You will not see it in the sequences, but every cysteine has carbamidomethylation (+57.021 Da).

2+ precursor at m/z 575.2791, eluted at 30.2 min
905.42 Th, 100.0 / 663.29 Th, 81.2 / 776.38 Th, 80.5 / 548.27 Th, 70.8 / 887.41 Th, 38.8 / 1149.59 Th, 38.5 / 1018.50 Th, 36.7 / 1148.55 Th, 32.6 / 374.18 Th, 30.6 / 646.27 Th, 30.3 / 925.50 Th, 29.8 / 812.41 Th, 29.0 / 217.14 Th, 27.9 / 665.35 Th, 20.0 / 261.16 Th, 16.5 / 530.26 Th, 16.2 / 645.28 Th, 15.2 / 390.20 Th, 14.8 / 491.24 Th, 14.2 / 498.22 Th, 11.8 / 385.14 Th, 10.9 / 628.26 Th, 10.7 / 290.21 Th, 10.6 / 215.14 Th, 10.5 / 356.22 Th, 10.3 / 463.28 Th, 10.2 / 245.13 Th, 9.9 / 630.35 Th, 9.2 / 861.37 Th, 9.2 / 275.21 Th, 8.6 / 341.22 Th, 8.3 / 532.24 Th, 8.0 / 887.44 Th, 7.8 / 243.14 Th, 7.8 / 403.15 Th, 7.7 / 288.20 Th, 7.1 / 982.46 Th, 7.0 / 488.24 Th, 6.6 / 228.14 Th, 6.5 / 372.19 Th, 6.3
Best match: MLELDGTENK, 50% / MIELDGTENK, 50%
The sequence fits with Ile and with Leu.
Observed mass: 1148.544 Da
What each peak is (first sequence): int. LE at 243.14 | b2 at 245.13 | y2 at 261.16 | y3-H2O at 372.19 | b3 at 374.18 | y3 at 390.20 | y4 at 491.24 | y5-H2O at 530.26 | y5 at 548.27 | y6-H2O at 645.28 | y6-NH3 at 646.27 | y6 at 663.29 | y7 at 776.38 | y8-H2O at 887.41 | y8 at 905.42 | y9 at 1018.50

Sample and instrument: The protease used was trypsin. The data come from timsTOF Pro.